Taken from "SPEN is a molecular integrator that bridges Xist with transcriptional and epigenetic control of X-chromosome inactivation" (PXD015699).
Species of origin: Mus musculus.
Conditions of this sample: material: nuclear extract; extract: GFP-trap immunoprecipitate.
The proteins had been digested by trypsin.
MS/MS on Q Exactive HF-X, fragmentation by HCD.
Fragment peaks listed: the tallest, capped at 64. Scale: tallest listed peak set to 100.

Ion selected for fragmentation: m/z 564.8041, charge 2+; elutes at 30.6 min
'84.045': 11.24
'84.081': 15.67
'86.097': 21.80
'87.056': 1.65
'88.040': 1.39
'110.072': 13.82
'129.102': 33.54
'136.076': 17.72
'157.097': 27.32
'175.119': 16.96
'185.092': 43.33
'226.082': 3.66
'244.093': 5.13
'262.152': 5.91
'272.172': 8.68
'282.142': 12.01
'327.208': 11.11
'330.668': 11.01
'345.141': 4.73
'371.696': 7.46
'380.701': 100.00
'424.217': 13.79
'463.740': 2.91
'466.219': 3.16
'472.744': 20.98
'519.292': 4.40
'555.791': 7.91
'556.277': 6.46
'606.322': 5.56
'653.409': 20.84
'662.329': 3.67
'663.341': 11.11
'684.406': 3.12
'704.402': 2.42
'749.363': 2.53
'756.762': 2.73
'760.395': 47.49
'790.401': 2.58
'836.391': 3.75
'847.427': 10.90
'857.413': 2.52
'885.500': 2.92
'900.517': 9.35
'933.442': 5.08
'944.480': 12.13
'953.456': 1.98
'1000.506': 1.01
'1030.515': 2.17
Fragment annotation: 86.097 is immonium L/I, 157.097 is int. PS-CO, 175.119 is y(1)+, 185.092 is int. PS, 262.152 is y(2)+, 371.696 is y(8)-H2O++, 380.701 is y(8)++, 424.217 is y(9)++, 463.740 is y(10)-H2O++, 472.744 is y(10)++, 519.292 is y(5)+, 606.322 is y(6)+, 663.341 is y(7)+, 760.395 is y(8)+, 847.427 is y(9)+, 944.480 is y(10)+
Proposed sequence: LAPSPGSGSLSR, probability 0.99
Calculated mass: 1127.5935 Da; Matched intensity: 60%; Protein match: Zinc finger protein 516 (Znf516, Q7TSH3); Precursor neutral mass: 1127.594 Da